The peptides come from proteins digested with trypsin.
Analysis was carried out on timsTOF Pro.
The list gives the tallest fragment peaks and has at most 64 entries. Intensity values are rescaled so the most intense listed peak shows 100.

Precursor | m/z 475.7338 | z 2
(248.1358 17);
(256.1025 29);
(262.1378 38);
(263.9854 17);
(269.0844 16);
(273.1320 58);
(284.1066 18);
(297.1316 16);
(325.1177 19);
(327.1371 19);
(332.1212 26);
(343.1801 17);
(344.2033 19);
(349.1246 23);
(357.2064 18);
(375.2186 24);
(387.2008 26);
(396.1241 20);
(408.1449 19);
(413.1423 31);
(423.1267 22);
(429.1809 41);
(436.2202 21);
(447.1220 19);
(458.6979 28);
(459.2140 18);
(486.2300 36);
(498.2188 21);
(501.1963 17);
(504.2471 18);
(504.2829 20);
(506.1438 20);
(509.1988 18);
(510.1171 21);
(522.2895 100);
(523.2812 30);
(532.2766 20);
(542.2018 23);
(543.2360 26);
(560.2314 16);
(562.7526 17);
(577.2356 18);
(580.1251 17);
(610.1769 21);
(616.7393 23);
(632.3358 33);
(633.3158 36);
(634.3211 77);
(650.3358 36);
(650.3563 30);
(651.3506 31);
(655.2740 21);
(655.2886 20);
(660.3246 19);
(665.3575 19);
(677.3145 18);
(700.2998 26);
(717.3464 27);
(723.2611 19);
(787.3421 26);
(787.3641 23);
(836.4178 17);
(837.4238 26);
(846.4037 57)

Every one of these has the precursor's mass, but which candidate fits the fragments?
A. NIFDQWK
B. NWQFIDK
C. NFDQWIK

Option B: NWQFIDK. Matches (b and y ions) = 1 for A, 6 for B and 1 for C.

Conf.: 99%
Ion assignments: 262.1378 y2, 273.1320 a2, 284.1066 b2-NH3, 357.2064 y3-H2O, 375.2186 y3, 429.1809 b3, 504.2829 y4-H2O, 522.2895 y4, 632.3358 y5-H2O, 633.3158 y5-NH3, 650.3563 y5, 787.3421 b6-NH3, 836.4178 y6